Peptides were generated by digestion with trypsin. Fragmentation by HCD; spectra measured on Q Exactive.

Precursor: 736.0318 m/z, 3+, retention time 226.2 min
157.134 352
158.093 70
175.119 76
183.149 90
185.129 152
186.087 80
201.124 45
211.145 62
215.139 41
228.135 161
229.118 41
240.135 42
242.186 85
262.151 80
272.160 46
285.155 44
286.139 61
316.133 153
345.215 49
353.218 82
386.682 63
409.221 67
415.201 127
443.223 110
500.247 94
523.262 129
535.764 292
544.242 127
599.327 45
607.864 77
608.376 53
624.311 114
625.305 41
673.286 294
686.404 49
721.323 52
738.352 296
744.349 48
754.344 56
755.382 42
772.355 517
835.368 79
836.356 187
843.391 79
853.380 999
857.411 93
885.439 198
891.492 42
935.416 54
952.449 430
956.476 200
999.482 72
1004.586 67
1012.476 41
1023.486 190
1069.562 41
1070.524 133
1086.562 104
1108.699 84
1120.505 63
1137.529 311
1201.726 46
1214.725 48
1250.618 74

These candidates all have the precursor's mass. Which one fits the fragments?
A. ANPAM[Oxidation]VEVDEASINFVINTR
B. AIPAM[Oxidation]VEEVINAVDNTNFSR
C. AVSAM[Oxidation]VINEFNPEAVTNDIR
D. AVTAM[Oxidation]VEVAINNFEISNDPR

Best fit: B

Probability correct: 99%
Assignments:
  175.119 y(1)
  262.151 y(2)
  409.221 y(3)
  523.262 y(4)
  624.311 y(5)
  738.352 y(6)
  853.380 y(7)
  952.449 y(8)
  1023.486 y(9)
  1137.529 y(10)
  1250.618 y(11)
  185.129 b(2)
  353.218 b(4)
  599.327 b(6)
  857.411 b(8)
  956.476 b(9)
  1069.562 b(10)
  158.093 y(1)-NH3
  721.323 y(6)-NH3
  835.368 y(7)-H2O
  836.356 y(7)-NH3
  935.416 y(8)-NH3
  1120.505 y(10)-NH3
  157.134 a(2)
  183.149 int. IP-CO
  186.087 int. NA
  201.124 int. VE-CO
  211.145 int. IP
  228.135 int. IN
  229.118 int. VE
  285.155 int. NAV
  286.139 int. AVD
  316.133 int. PAM[Oxidation]
  415.201 int. PAM[Oxidation]V
  544.242 int. PAM[Oxidation]VE
  673.286 int. PAM[Oxidation]VEE